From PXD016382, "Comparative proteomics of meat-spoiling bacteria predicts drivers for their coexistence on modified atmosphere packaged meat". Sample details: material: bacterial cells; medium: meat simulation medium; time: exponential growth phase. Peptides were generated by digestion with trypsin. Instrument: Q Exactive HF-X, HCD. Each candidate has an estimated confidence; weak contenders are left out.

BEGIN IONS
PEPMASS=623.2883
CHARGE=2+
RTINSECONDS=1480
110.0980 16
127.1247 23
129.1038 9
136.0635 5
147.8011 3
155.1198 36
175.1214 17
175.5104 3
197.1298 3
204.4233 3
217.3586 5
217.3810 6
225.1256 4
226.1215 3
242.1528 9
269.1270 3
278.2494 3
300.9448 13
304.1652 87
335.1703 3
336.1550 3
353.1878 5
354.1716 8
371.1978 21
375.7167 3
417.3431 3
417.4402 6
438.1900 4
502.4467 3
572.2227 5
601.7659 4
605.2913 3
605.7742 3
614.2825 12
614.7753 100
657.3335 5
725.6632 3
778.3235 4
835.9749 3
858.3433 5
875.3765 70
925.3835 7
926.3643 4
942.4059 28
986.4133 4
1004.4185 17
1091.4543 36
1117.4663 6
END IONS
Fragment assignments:
m/z 175.1214: y1
m/z 304.1652: y2
m/z 778.3235: y6
m/z 875.3765: y7
m/z 438.1900: y7^2
m/z 1004.4185: y8
m/z 1091.4543: y9
m/z 155.1198: b1
m/z 242.1528: b2
m/z 371.1978: b3
m/z 942.4059: b8
m/z 858.3433: y7-17
m/z 986.4133: y8-18
m/z 225.1256: b2-17
m/z 353.1878: b3-18
m/z 354.1716: b3-17
m/z 925.3835: b8-17
m/z 127.1247: a1
m/z 614.2825: precursor-18^2
m/z 614.7753: precursor-17^2
m/z 572.2227: PNMND internal
Possible sequences:
* [Delta:H(2)C(2)]-KSEPNMNDER	fairly high, 90%
Calculated mass: 1244.5455 Da
Error: +13.2 ppm
Explained intensity: 80%
Neutral mass: 1244.562 Da
Residues whose order the peaks leave open: N5-D8